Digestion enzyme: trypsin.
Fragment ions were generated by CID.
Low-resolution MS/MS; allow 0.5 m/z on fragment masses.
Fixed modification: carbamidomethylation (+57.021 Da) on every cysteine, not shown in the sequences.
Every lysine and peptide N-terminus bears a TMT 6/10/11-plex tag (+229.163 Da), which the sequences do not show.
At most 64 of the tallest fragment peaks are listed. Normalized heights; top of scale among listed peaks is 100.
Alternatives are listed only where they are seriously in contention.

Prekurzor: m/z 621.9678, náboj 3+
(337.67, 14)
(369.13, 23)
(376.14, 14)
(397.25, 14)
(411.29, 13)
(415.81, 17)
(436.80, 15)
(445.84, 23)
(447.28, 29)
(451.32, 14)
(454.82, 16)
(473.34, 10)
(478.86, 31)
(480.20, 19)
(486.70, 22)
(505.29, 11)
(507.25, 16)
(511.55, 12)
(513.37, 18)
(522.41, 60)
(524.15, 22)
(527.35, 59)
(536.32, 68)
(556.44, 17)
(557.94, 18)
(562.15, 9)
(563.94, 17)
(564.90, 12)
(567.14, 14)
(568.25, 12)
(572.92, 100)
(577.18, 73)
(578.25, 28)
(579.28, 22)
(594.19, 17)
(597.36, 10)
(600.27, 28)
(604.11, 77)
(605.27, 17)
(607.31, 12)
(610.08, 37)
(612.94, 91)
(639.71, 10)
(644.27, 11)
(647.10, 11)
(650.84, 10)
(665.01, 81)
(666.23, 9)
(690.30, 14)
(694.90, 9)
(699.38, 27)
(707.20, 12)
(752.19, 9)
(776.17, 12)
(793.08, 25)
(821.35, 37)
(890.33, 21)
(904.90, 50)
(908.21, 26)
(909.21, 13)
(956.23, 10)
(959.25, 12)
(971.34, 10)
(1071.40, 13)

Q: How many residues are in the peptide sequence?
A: 13 residues in total.

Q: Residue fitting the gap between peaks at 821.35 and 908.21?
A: Gap of 86.86 observed, consistent with residue mass 87.03 for serine (S).

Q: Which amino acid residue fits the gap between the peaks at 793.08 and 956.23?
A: Subtraction gives 163.15, which matches the residue mass of tyrosine (Y) (163.06).

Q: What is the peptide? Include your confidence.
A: TVFPFSYQES(+79.97)PPR - 99%

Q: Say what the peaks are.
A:
665.01: y5 or b9^2
577.18: b3
536.32: b7^2
522.41: y8^2
527.35: b7-H2O^2
821.35: b5
478.86: y7^2
578.25: b3 isotope
600.27: b8^2
699.38: b10-H3PO4^2
908.21: b6
793.08: y6
369.13: y3
454.82: b6^2
397.25: y6^2
567.14: y5-H3PO4
909.21: b6 isotope
1071.40: b7
647.10: y5-H2O
644.27: y10^2
956.23: y7